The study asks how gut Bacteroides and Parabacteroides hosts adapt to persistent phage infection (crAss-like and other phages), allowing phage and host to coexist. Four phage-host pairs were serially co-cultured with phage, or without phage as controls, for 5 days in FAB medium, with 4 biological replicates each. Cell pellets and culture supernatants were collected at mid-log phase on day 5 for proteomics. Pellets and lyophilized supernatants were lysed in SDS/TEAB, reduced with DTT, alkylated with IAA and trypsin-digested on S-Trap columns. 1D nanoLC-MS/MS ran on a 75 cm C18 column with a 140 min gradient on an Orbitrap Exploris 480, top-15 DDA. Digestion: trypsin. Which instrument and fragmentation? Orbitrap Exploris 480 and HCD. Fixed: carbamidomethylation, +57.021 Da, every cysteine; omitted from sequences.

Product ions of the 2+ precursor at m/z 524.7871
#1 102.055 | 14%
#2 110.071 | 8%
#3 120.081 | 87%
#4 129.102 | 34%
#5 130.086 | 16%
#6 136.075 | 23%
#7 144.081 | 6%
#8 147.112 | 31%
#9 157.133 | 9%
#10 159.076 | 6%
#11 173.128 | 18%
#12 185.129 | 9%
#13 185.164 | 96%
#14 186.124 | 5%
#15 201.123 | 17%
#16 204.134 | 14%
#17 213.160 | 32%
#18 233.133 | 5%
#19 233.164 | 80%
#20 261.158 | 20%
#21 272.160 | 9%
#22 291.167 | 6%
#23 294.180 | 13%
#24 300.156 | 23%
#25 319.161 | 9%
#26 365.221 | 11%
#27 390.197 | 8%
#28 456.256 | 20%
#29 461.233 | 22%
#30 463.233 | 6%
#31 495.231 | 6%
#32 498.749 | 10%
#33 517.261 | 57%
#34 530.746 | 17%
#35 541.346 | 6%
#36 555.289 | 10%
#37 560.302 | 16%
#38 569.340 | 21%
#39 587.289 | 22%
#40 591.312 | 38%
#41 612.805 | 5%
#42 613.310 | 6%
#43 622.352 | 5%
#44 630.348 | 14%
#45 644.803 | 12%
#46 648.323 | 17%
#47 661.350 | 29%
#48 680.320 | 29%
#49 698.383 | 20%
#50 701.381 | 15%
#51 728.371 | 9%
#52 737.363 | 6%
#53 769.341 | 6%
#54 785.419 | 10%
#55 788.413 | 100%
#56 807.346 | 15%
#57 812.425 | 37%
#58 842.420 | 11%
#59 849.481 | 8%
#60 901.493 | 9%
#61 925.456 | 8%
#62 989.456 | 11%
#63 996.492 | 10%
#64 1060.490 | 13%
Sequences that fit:
* FLSALPEGSK 0.98
PTMs: none | Elemental formula: C48H77N11O15 | Share of listed intensity explained: 39% | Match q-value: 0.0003 | Stretches of unproven order: P6-E7, G8-S9
Fragment ions: 788.413 = y8, 120.081 = Imm-F, 233.164 = a2, 517.261 = y5, 129.102 = y1-H2O, 147.112 = y1, 261.158 = b2, 130.086 = y1-NH3, 701.381 = y7, 630.348 = y6, 102.055 = Imm-E, 272.160 = internal-LSA, 901.493 = y9, 291.167 = y3, 613.310 = y6-NH3
Probably mixed in: RDALLENVTVAADGK/3 at m/z 524.62, with 204.134 = y2, 319.161 = y3, 390.197 = y4, 456.256 = b4, 461.233 = y5, 560.302 = y6, 569.340 = b5, 661.350 = y7, 698.383 = b6, 812.425 = b7